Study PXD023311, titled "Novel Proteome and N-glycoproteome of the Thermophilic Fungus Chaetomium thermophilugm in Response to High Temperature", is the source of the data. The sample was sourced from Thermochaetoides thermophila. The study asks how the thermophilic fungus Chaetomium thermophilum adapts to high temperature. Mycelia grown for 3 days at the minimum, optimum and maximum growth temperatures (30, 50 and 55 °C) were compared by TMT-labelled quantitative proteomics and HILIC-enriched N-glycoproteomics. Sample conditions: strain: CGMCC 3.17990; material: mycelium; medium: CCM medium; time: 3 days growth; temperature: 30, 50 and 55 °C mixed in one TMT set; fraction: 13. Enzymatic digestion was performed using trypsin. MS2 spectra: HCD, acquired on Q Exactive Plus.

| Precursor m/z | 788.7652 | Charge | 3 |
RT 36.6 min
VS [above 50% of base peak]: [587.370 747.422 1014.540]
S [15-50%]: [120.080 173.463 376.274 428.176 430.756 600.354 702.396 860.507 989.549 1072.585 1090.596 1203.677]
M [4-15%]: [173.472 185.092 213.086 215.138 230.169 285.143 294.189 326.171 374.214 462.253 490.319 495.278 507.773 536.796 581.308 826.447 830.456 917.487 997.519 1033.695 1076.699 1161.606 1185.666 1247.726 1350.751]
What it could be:
#1 [+229.1629]-IEQFIETLFPSQDPNK[+229.1629] (0.99)
Chemical formula: C103[13C]8H172N22[15N]2O32
Theoretical neutral mass: 2363.2779 Da
Precursor neutral mass: 2363.274 Da
Stretches of unproven order: I1-Q3
Marked peaks: 120.080 (imm F), 185.092 (int(PS)), 213.086 (int(DP)), 215.138 (int(TL)), 230.169 (tag ion), 294.189 (y3^2+), 376.274 (y1), 428.176 (int(PSQD)), 490.319 (y2), 507.773 (y7^2+), 581.308 (y8^2+), 587.370 (y3), 600.354 (b3), 702.396 (y4), 747.422 (b4), 830.456 (y5), 860.507 (b5), 917.487 (y6), 989.549 (b6), 997.519 (y7-NH3), 1014.540 (y7), 1072.585 (b7-H2O), 1090.596 (b7), 1161.606 (y8), 1185.666 (b8-H2O), 1203.677 (b8), 1350.751 (b9)